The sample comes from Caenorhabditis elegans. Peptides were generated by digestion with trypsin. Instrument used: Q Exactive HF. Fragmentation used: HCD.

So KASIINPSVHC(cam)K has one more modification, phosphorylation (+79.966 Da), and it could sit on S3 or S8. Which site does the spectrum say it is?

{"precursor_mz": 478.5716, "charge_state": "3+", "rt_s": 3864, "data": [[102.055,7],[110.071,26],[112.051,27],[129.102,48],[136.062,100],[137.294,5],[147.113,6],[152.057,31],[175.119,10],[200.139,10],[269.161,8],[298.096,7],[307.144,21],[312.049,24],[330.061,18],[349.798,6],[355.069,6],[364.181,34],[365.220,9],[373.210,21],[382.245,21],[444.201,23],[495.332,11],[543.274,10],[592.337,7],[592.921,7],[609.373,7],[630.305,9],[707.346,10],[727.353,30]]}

The modification resides on S3; written in full, KAS(ph)IINPSVHC(cam)K. Placement on S3 fits y6++ at 364.181, b6 at 707.346 and y6 at 727.353; placement on S8 does not.

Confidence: confident
Labelled peaks: y1-H2O at 129.102, y6++ at 364.181, y6 at 727.353, imm. H at 110.071, y3 at 444.201, b4-H3PO4 at 382.245, y2 at 307.144, b5-H3PO4 at 495.332, b2 at 200.139, b6 at 707.346, y4 at 543.274, y5 at 630.305, b3-H3PO4 at 269.161, b6-H3PO4 at 609.373, internal HC(cam) at 298.096, y1 at 147.113